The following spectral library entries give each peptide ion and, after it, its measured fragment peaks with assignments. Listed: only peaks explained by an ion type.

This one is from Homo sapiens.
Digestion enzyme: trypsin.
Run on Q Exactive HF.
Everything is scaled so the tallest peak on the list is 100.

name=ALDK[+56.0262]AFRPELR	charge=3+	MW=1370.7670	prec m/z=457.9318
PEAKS
- [112.088,4] "imm(R-NH3)"
- [120.081,4] "imm(F)"
- [157.134,65] "a2"
- [158.093,4] "y1-NH3"
- [175.119,25] "y1"
- [185.128,17] "b2"
- [209.129,4] "y3(2+)"
- [228.171,4] "internal K[+56.0262]A-CO"
- [256.167,4] "internal K[+56.0262]A"
- [288.203,49] "y2"
- [300.157,8] "b3"
- [335.704,3] "y5(2+)"
- [371.192,7] "internal DK[+56.0262]A"
- [409.240,8] "y6(2+)"
- [413.239,3] "internal LDK[+56.0262]"
- [444.755,12] "y7(2+)"
- [514.300,11] "y4"
- [528.310,3] "y8-NH3(2+)"
- [536.819,42] "y8(2+)"
- [585.321,4] "y9-H2O(2+)"
- [585.823,6] "y9-NH3(2+)"
- [594.331,100] "y9(2+)"
- [650.875,19] "y10(2+)"
- [653.377,4] "y5-NH3"
- [800.440,7] "y6-NH3"
- [871.480,8] "y7-NH3"
Match probability: 0.90